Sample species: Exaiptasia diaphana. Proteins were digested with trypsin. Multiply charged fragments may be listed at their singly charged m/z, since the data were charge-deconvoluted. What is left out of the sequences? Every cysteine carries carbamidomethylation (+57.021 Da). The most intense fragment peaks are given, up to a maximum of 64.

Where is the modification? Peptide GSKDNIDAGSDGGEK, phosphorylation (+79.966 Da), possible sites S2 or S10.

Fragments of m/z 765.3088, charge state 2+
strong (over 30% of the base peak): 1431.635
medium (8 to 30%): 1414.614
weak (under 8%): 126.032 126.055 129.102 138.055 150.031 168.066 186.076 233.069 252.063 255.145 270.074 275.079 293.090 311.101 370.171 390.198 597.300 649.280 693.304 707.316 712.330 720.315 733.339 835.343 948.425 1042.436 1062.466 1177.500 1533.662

Result: site S2, GS[+79.9663]KDNIDAGSDGGEK. Agreement with y8 at 720.315, y9 at 835.343 and y12 at 1177.500 is found for S2 but not for S10.

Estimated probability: 99%
Peak labels: 835.343 y9, 1177.500 y12, 720.315 y8, 1062.466 y11, 255.145 b3-98, 597.300 b6-98, 390.198 y4, 712.330 b7-98, 129.102 y1-18, 948.425 y10, 649.280 y7, 1042.436 b11-98, 370.171 b4-98